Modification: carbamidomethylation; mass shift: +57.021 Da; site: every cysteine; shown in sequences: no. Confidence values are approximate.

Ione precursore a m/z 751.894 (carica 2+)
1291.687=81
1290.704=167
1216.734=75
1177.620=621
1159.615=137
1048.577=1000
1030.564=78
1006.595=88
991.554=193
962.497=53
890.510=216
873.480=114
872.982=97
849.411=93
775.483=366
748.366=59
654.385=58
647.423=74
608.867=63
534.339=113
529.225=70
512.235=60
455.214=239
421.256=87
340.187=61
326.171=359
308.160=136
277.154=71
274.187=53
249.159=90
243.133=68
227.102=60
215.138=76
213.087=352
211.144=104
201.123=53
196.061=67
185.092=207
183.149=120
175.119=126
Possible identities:
1. DPLEGTDGAILFVR (prob. 0.99)
Modified residues: none | Theoretical neutral mass: 1501.7777 Da | Cleavages seen: 11 of 13 | Source protein: Cysteine synthase (cysM, O67507) | Position in protein: 138-151 | Organism: Aquifex aeolicus | Measured neutral mass: 1501.773 Da | Order not shown by the fragments: D1-P2, G8-A9
Peak assignments:
y1 175.119
y2 274.187
y3 421.256
y4 534.339
y5 647.423
y7 775.483
y8 890.510
y9 991.554
y10 1048.577
y11 1177.620
y12 1290.704
b2 213.087
b3 326.171
b4 455.214
b5 512.235
y8-NH3 873.480
y10-H2O 1030.564
y11-H2O 1159.615
b3-H2O 308.160
a2 185.092
int. PL-CO 183.149
int. PL 211.144
int. LE-CO 215.138
int. LE 243.133
int. PLE 340.187

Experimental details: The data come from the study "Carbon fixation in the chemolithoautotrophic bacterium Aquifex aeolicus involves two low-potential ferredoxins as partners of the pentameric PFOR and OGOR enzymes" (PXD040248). Sample from Aquifex aeolicus. Recorded for this sample: strain: VF5; material: cells; medium: SME mineral medium with thiosulfate under H2/CO2; time: late exponential phase; extract: total protein extract (5% SDS), S-Trap digestion. The proteins underwent trypsin digestion. Run on Q Exactive, fragmented with HCD.